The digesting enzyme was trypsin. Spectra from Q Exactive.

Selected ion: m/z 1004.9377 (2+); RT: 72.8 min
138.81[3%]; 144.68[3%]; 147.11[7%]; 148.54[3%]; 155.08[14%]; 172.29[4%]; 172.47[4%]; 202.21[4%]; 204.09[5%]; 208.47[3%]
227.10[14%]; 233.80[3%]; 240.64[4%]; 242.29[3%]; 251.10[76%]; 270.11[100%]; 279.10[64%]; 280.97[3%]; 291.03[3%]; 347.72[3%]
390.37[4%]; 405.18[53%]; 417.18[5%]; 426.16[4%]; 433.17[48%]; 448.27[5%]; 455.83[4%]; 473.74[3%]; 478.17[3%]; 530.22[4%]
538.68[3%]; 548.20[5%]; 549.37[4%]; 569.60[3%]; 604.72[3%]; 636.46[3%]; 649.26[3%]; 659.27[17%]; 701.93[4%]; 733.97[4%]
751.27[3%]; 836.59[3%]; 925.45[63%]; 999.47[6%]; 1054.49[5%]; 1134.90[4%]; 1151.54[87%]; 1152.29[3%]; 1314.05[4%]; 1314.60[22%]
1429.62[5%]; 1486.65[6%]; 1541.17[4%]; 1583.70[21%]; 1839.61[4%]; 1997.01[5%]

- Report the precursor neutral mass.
  With 1.00728 as the proton mass, (m/z − 1.00728) × 2 = 2007.861 Da.

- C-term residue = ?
  K = lysine.

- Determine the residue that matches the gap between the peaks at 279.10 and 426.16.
  The difference is 147.06, which corresponds to phenylalanine (F), residue mass 147.07.

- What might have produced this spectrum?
  DYFPGDYPEPC[Carbamidomethyl]GYSTLK, 99%

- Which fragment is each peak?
  PGD internal 270.11
y10 1151.54
a2 251.10
b2 279.10
y8 925.45
PGDY internal 433.17
y11 1314.60
y14 1583.70
PGDYPE internal 659.27
PG internal 155.08
PE internal 227.10
y1 147.11
y13 1486.65
y12 1429.62
y4 448.27
FPGD internal 417.18
y9 1054.49
PGDYP internal 530.22
b3 426.16
PC[Carbamidomethyl]GY internal 478.17